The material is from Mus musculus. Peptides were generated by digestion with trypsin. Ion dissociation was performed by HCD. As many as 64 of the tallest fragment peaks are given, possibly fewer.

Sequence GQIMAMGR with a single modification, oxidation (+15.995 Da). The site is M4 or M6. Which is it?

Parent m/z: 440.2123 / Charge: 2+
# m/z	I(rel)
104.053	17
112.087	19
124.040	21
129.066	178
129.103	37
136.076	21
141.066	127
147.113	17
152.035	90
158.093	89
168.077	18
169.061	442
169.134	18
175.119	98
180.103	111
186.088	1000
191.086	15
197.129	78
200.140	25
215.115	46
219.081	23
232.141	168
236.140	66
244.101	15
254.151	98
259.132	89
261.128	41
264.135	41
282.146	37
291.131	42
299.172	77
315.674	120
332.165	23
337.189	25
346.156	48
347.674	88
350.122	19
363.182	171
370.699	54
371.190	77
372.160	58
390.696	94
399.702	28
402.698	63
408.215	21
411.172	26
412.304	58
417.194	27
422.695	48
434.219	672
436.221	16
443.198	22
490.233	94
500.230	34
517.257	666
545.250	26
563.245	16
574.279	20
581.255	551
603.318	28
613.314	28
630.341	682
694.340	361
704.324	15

Ion(s) y(3) at 363.182 and y(4) at 434.219: match for M4, no match for M6. Site: M4. Peptide: GQIM(ox)AMGR.

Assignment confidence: 99%
Identified fragments: y(1) (175.12), y(2) (232.14), y(3) (363.18), y(4) (434.22), y(5) (581.26), y(5)++ (291.13), y(6) (694.34), y(6)++ (347.67), b(2) (186.09), b(3) (299.17), y(2)-NH3 (215.12), y(3)-NH3 (346.16), y(4)-NH3 (417.19), y(5)-CH4SO (517.26), y(5)-CH4SO++ (259.13), y(6)-CH4SO (630.34), y(6)-CH4SO++ (315.67), b(2)-H2O (168.08), b(2)-NH3 (169.06), b(3)-NH3 (282.15), a(2) (158.09), parent-CH4SO++ (408.22), internal M(ox)A-CO (191.09), internal M(ox)A (219.08), internal IM(ox) (261.13), internal IM(ox)A (332.17), internal M(ox)AM (350.12), immonium M (104.05), immonium R-NH3 (112.09)